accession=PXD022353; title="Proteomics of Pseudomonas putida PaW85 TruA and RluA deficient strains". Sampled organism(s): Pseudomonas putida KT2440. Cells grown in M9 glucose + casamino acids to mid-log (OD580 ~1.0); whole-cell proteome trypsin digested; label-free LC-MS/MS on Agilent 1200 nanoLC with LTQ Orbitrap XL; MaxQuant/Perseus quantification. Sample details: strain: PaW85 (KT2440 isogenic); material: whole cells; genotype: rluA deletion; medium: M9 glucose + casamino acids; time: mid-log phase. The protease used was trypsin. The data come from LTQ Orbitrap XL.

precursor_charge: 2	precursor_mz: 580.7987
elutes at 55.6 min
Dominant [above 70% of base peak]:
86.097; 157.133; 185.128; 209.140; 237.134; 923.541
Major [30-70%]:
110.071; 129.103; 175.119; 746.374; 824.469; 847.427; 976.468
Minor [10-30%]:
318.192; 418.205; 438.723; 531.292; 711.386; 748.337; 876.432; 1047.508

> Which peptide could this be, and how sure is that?
LAETSQLQDR, confident, 99%

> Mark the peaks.
mz,ion
175.12,y1
418.21,y3
531.29,y4
746.37,y6
847.43,y7
976.47,y8
1047.51,y9
185.13,b2
157.13,a2
86.10,immonium L/I

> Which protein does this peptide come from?
Putative beta-barrel assembly-enhancing protease (PP_1232, Q88NH7), residues 74 to 83.

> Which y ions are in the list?
y1, y3, y4, y6, y7, y8 and y9.